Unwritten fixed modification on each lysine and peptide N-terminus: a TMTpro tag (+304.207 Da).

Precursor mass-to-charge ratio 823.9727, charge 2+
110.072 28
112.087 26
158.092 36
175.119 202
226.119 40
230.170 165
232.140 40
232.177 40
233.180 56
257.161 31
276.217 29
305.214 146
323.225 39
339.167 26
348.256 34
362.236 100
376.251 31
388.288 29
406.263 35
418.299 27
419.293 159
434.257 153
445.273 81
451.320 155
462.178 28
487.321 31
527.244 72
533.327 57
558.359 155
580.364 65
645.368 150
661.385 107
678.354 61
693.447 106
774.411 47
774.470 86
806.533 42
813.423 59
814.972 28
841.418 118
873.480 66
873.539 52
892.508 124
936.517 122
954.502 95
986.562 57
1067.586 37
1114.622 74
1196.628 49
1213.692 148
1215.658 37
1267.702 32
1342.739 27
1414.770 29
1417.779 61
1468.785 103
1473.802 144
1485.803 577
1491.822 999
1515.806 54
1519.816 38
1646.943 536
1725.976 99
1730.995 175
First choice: GW(ox)NYILEK - 0.40
Annotated peaks:
ion	m/z
p	1646.943
y1	451.320
cleaved tag	305.214
b4	841.418
y3	693.447
b1	362.236
b5	954.502
y2	580.364
b3	678.354
a4	813.423
b7	1196.628
y4	806.533
b6	1067.586
y7-H2O	1267.702
p-H2O²⁺	814.972

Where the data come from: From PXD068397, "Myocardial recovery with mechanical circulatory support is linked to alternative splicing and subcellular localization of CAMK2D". The origin of the sample is Homo sapiens. Proteins were digested with trypsin. Source instrument: Q Exactive HF-X. Multiply charged fragments may be listed at their singly charged m/z, since the data were charge-deconvoluted.